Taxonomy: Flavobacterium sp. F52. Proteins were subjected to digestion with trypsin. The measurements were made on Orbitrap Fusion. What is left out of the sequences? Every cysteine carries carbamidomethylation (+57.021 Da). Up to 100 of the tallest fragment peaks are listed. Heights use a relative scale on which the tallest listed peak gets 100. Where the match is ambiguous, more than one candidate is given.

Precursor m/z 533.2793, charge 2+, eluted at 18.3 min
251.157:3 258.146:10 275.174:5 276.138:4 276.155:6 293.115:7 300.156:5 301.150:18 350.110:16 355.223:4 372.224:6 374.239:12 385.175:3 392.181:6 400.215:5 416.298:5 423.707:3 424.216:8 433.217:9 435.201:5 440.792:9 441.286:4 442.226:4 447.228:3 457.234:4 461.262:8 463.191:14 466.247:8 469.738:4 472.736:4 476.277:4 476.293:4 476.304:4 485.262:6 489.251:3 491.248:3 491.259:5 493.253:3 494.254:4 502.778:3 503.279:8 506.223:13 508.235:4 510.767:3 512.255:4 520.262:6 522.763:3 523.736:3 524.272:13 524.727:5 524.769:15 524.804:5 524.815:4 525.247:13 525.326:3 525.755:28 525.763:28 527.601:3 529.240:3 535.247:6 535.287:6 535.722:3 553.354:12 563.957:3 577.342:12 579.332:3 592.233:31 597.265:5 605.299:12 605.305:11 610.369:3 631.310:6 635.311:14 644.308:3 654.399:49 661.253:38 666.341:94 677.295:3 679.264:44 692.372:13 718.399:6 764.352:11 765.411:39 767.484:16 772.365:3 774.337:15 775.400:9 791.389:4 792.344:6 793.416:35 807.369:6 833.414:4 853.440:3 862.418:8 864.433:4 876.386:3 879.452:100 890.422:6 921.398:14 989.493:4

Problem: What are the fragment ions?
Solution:
y3 +VQK	374.239
y4 +E	503.279
y5 +Y	666.341
y6 +V	765.411
y7 +N	879.452
b3 +SVN	301.150
b4 +V	400.215
b7 +YEV	791.389
y2-NH3	258.146
y7-NH3	862.418
a4	372.224
p-H2O++	524.272
p-NH3++	524.769
VYE internal	392.181
VYEV internal	491.248
NVYE internal	506.223

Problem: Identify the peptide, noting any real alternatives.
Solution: SVNVYEVQK 99%